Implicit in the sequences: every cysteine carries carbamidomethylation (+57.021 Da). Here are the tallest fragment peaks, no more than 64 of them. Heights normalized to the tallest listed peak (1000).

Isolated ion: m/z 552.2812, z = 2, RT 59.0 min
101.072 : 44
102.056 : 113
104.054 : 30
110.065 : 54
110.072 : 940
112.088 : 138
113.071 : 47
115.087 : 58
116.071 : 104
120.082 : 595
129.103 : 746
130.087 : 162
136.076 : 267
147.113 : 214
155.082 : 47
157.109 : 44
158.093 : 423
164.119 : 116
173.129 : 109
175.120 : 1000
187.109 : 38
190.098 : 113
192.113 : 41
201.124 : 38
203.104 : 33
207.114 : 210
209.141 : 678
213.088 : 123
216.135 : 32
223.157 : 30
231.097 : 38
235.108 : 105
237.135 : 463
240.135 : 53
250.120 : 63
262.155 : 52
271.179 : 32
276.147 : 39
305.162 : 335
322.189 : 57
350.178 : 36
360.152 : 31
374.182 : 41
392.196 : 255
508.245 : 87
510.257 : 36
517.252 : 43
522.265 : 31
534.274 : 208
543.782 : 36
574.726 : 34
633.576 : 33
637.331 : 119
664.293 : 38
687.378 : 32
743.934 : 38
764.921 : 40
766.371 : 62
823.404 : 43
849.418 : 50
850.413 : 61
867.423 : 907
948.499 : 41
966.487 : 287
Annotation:
imm. E	102.056
imm. H	110.072
imm. R-NH3	112.088
imm. F	120.082
y1-H2O	157.109
y1-NH3	158.093
internal VT-CO	173.129
y1	175.120
internal VS	187.109
internal VT	201.124
internal TQ(+0.98)-CO	203.104
a2	209.141
internal TQ(+0.98)-H2O	213.088
internal TQ(+0.98)	231.097
b2	237.135
y2	262.155
y5	637.331
y6	766.371
y7-H2O	849.418
y7	867.423
y8	966.487
Plausible peptides:
* HVTQ(+0.98)EFVSR | 99%
Formula: C48H74N14O16; Calculated mass: 1102.5407 Da; Mass error: +6.4 ppm; Bond coverage: 6 of 8; Source protein: Integrin beta-4 (ITGB4, P16144); Protein's organism: Homo sapiens; Measured neutral mass: 1102.548 Da; Residues whose order the peaks leave open: E5-V7

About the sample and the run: Organism(s): Homo sapiens. Recorded for this sample: material: cell line; strain: OVCA433. Protein cleavage by trypsin. The peptide ions were fragmented by HCD.